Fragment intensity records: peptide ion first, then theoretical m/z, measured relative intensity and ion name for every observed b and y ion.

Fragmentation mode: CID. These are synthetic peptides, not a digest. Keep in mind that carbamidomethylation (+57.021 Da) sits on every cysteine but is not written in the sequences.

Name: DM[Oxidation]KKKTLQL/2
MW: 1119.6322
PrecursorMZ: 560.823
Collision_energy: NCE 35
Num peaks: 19
260.133 5 b4^2
260.160 5 y2
263.070 5 b2
365.745 1 y6^2
373.245 3 y3
391.165 2 b3
429.792 7 y7^2
431.247 4 b7^2
474.292 1 y4
495.276 49 b8^2
503.310 100 y8^2
519.260 2 b4
602.387 10 y5
647.354 4 b5
730.482 14 y6
748.402 1 b6
858.577 7 y7
861.486 10 b7
989.545 2 b8

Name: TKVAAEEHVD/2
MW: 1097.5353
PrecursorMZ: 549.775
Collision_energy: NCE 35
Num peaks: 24
230.150 25 b2
233.113 5 y2
236.150 1 b5^2
314.632 1 y5^2
329.218 21 b3
350.151 1 y6^2
365.193 1 b7^2
370.172 7 y3
400.255 13 b4
433.722 33 b8^2
435.204 2 y8^2
471.293 7 b5
483.256 81 b9^2
499.215 22 y4
499.251 22 y9^2
600.335 10 b6
628.257 11 y5
699.294 23 y6
729.378 5 b7
770.332 69 y7
866.437 20 b8
869.400 100 y8
965.505 2 b9
997.495 1 y9

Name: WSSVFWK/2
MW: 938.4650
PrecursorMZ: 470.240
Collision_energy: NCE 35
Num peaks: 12
147.113 9 y1
274.119 26 b2
290.168 1 y4^2
333.192 17 y2
361.151 6 b3
460.219 9 b4
480.261 21 y3
579.329 36 y4
607.287 5 b5
666.361 91 y5
753.393 55 y6
793.367 100 b6

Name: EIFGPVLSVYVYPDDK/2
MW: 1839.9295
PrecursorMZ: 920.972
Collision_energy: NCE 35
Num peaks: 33
262.140 3 y2
377.167 5 y3
390.202 3 b3
447.224 3 b4
474.219 87 y4
499.745 1 y8^2
543.261 1 y9^2
544.277 1 b5
637.283 100 y5
643.345 9 b6
649.337 1 y11^2
697.864 16 y12^2
726.374 11 y13^2
736.351 24 y6
756.429 22 b7
843.461 7 b8
856.451 1 y15^2
899.415 60 y7
942.529 8 b9
998.483 22 y8
1085.515 99 y9
1105.593 9 b10
1198.599 50 y10
1204.661 36 b11
1297.667 3 y11
1367.725 31 b12
1394.720 36 y12
1451.742 26 y13
1464.777 1 b13
1579.804 1 b14
1598.810 9 y14
1694.831 1 b15
1711.894 1 y15

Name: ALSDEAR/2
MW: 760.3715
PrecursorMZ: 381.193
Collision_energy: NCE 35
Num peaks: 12
175.119 4 y1
185.128 31 b2
246.156 2 y2
272.160 6 b3
289.132 2 y5^2
375.199 22 y3
387.187 1 b4
490.226 6 y4
516.230 2 b5
577.258 100 y5
587.267 1 b6
690.342 1 y6

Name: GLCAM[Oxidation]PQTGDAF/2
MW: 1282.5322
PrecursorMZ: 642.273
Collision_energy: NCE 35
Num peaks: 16
237.123 1 y2
331.143 1 b3
352.150 2 y3
402.181 3 b4
409.172 2 y4
510.219 18 y5
549.216 87 b5
735.331 100 y7
774.327 10 b7
875.375 6 b8
882.366 10 y8
932.396 2 b9
953.403 3 y9
1047.423 3 b10
1118.460 8 b11
1226.518 1 y11